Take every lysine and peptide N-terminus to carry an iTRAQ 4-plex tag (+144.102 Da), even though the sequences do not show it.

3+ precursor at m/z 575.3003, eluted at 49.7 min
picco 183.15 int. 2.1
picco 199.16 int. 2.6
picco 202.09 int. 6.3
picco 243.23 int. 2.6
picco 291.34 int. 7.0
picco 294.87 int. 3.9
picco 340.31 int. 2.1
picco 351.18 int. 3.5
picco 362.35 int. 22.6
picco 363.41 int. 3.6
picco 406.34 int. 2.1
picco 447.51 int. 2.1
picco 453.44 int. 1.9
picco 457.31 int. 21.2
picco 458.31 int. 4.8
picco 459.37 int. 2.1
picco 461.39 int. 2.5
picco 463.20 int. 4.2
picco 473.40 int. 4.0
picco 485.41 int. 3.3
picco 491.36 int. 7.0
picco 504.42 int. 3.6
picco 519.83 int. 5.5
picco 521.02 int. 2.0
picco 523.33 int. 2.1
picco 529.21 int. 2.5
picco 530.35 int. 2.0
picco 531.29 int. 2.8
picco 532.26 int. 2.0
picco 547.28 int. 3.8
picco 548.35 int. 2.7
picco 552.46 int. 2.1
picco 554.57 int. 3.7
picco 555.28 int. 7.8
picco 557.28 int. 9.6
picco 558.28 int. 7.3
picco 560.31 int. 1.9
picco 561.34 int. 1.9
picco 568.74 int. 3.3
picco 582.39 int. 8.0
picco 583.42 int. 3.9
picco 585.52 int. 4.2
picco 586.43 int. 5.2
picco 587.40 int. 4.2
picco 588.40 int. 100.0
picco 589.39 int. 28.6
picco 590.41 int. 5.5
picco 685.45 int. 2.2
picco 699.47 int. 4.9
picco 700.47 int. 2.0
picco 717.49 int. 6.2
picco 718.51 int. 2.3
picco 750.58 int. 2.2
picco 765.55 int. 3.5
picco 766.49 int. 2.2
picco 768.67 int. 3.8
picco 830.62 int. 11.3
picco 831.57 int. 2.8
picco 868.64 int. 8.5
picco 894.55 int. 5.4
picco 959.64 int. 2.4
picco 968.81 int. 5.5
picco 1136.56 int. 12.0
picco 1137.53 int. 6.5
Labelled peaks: y1 (291.34), y2 (362.35), y3 (491.36), y4 (588.40), y6 (830.62), y7 (959.64), y9++ (585.52), b3 (555.28), b5 (765.55), b6 (894.55), b7++ (504.42), b8 (1136.56), y3-H2O (473.40), y5-H2O (699.47), b3-H3PO4 (457.31), b8-H3PO4++ (519.83), y2 isotope (363.41), b3-H3PO4 isotope (458.31), y4 isotope (589.39), b5 isotope (766.49), y6 isotope (831.57), b8 isotope (1137.53)
Matches: {"SRS(+79.97)PLELEPEAK": 0.90, "S(+79.97)RSPLELEPEAK": 0.05}
PTMs: phosphorylation on S3
Chemical formula: C66[13C]6H123N18[15N]2O26P
Theoretical neutral mass: 1722.8797 Da
Explained intensity: 64%
Bond coverage: 8 of 11
Source protein: DNA damage-binding protein 2 (DDB2, Q92466)

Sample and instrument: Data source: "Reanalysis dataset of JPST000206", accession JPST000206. The sample analysed here came from Homo sapiens. Quantitative phosphoproteomics comparing a metastatic clone of the colorectal cancer cell line HCT116 with its non-metastatic parent clone. The peptides result from digestion with trypsin. Run on LTQ Orbitrap Velos. MS2 resolution: low (0.5 m/z tolerance).